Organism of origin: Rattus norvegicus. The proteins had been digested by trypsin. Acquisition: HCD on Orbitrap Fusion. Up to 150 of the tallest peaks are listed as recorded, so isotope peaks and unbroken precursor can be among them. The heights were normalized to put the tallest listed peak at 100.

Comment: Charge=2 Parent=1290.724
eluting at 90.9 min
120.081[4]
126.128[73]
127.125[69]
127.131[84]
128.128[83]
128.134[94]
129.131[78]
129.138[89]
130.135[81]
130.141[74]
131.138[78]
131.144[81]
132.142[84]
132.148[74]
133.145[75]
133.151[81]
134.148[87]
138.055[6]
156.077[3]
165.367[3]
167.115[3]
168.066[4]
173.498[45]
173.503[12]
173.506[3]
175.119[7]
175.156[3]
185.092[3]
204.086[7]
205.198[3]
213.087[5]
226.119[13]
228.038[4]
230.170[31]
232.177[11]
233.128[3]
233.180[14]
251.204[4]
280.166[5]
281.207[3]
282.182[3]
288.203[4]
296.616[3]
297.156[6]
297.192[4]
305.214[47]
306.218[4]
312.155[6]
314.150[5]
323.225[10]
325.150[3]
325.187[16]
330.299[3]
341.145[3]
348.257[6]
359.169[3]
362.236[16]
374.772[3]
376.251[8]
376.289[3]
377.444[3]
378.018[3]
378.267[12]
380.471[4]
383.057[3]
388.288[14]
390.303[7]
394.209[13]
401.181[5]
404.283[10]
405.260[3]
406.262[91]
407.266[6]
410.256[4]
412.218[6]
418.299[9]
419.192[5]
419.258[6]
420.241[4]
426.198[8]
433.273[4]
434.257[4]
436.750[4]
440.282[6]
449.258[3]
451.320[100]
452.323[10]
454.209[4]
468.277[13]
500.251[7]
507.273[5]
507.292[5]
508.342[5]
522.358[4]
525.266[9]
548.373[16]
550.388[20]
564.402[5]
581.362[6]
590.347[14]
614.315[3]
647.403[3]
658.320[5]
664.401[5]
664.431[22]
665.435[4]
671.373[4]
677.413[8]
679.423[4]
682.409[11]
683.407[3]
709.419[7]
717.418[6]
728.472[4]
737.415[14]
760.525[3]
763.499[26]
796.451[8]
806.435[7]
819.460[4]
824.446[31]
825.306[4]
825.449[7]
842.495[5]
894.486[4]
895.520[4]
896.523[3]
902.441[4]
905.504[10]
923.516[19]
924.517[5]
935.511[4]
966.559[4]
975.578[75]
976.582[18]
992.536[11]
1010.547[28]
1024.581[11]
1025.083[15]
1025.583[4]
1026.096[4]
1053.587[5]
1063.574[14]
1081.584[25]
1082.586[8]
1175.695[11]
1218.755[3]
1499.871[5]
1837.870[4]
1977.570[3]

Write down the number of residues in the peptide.
19 amino acid residues.

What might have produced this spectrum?
- [TMTpro]-TPSFSVSAPQVSIPDVNVK[TMTpro] (0.99)

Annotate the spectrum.
451.320 (y1), 550.388 (y2), 664.431 (y3), 763.499 (y4), 975.578 (y6), 1175.695 (y8), 1499.871 (y11), 406.262 (b1), 590.347 (b3), 737.415 (b4), 824.446 (b5), 923.516 (b6), 1010.547 (b7), 1081.584 (b8), 647.403 (y3-NH3), 806.435 (b5-H2O), 905.504 (b6-H2O), 992.536 (b7-H2O), 1063.574 (b8-H2O), 378.267 (a1), 709.419 (a4), 796.451 (a5), 895.520 (a6), 1053.587 (a8), 185.092 (int. PS), 213.087 (int. PD), 226.119 (int. PQ), 297.156 (int. APQ), 312.155 (int. PDV), 325.187 (int. PQV), 412.218 (int. PQVS), 419.192 (int. PSFS), 426.198 (int. PDVN), 525.266 (int. PDVNV), 120.081 (Imm-F), 305.214 (cleaved tag), 126.128 (reporter), 127.125 (reporter), 127.131 (reporter), 128.128 (reporter), 128.134 (reporter), 129.131 (reporter), 129.138 (reporter), 130.135 (reporter), 130.141 (reporter), 131.138 (reporter), 131.144 (reporter), 132.142 (reporter), 132.148 (reporter), 133.145 (reporter), 133.151 (reporter), 134.148 (reporter), 306.218 (cleaved tag iso1), 407.266 (b1 iso1), 452.323 (y1 iso1), 665.435 (y3 iso1), 825.449 (b5 iso1), 896.523 (a6 iso1), 924.517 (b6 iso1), 976.582 (y6 iso1), 1082.586 (b8 iso1)

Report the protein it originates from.
AHNAK nucleoprotein (Ahnak, A0ABK0LFP9), residues 4986 to 5004.

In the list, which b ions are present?
b1, b3, b4, b5, b6, b7 and b8.

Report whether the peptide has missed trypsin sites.
None were missed.